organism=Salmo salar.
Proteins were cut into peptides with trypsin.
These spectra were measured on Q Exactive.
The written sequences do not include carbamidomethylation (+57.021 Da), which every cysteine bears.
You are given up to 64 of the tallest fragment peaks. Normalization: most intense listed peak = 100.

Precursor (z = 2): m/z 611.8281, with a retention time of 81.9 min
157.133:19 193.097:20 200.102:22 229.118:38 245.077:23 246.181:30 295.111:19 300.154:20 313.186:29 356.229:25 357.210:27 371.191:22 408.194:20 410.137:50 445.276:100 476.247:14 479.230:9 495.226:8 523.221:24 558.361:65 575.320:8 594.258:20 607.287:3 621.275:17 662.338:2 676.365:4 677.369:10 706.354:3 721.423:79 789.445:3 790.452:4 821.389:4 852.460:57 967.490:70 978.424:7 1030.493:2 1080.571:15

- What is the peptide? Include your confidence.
  1. AALN(+0.98)MYIAQVK (prob. 99%)

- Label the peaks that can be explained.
  200.102	internal AQ
229.118	internal LN(+0.98)
246.181	y(2)
295.111	internal MY
300.154	internal ALN(+0.98)
313.186	internal IAQ
356.229	y(3)-18
357.210	y(3)-17
371.191	b(4)
408.194	internal MYI
410.137	internal N(+0.98)MY
445.276	y(4)
476.247	internal YIAQ
479.230	internal MYIA
523.221	internal LN(+0.98)MY
558.361	y(5)
721.423	y(6)
852.460	y(7)
967.490	y(8)
1080.571	y(9)

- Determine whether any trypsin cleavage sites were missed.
  No, none.

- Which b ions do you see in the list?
  b4.

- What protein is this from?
  Apolipoprotein A-I (apoa1, P27007), residues 34 to 44 (not unique: other genes encoding it, 2).